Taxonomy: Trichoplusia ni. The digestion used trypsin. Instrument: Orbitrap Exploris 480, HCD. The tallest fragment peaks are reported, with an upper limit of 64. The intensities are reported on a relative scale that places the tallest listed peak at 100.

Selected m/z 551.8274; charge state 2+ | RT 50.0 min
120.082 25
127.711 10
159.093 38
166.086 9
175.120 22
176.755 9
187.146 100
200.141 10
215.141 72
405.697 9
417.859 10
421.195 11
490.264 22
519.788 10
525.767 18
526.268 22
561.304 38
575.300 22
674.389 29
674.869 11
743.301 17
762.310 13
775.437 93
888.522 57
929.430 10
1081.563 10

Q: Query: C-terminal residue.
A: R, that is, arginine.

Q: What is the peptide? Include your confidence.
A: TLITLASLDR
Match probability: 99%

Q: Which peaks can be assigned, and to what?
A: a2 (187.146) | y7 (775.437) | b2 (215.141) | y8 (888.522) | y5 (561.304) | y6 (674.389) | y4 (490.264) | y1 (175.120)